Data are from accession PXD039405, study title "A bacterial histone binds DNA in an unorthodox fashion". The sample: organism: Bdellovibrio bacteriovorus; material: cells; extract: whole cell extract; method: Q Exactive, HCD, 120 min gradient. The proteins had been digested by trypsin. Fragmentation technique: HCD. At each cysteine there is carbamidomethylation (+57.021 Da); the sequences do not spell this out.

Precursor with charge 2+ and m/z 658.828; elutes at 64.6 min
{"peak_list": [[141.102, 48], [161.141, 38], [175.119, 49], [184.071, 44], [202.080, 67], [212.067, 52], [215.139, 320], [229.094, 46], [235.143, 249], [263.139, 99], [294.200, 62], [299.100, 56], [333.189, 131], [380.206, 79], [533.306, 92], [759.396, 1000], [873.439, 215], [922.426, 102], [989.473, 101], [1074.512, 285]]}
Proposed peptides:
* ELSNNPESLASR (prob. 0.99)
Formula: C53H89N17O22
Theoretical neutral mass: 1315.6368 Da
Explained intensity: 74%
Bonds covered: 6 of 11
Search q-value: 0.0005
Measured neutral mass: 1315.641 Da
Annotated peaks:
* 175.119 = y1
* 184.071 = internal SN-H2O
* 202.080 = internal SN
* 215.139 = a2
* 229.094 = internal NN
* 333.189 = y3
* 380.206 = y7++
* 533.306 = y5
* 759.396 = y7
* 873.439 = y8
* 1074.512 = y10